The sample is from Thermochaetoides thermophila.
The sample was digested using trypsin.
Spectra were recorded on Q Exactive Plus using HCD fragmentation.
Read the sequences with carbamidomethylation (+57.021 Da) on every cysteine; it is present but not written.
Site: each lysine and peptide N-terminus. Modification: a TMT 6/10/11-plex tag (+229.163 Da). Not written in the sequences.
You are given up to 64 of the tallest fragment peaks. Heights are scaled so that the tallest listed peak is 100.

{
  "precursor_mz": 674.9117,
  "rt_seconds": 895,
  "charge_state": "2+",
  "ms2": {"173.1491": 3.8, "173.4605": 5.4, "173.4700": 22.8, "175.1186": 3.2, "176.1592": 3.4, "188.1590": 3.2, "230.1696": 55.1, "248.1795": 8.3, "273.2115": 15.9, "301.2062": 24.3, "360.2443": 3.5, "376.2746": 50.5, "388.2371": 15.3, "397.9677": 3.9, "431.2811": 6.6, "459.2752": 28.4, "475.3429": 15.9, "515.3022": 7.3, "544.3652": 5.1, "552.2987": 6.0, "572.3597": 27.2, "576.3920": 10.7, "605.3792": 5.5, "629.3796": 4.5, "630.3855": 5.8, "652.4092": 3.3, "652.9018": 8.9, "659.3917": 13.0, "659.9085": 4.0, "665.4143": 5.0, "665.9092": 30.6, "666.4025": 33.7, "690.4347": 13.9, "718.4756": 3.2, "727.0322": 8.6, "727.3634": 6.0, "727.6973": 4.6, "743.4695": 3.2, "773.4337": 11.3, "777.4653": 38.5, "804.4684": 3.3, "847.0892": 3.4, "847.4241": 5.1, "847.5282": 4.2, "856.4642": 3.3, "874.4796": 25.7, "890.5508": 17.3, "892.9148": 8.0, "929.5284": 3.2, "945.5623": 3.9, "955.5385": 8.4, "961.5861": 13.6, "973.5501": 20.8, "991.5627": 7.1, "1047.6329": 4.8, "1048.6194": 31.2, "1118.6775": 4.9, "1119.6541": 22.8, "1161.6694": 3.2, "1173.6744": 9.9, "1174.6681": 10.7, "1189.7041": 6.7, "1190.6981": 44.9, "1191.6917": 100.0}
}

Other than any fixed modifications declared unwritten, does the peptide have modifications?
No.

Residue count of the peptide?
Peptide length = 9 residues.

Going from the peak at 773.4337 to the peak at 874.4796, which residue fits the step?
Here the gap is 101.0459, a match for threonine (T) with its residue mass of 101.0477.

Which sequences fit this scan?
- ASALSNTVK (confident, 99%)

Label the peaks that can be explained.
230.17 -> tag ion; 376.27 -> y1; 777.47 -> y5; 666.40 -> prec-NH3^2+; 1048.62 -> y8; 665.91 -> prec-H2O^2+; 459.28 -> b3; 572.36 -> b4; 874.48 -> b7; 301.21 -> b1; 973.55 -> b8; 890.55 -> y6; 273.21 -> a1; 475.34 -> y2; 388.24 -> b2; 690.43 -> y4; 961.59 -> y7; 659.39 -> b5; 773.43 -> b6; 576.39 -> y3; 955.54 -> b8-H2O; 431.28 -> a3; 544.37 -> a4; 360.24 -> a2; 856.46 -> b7-H2O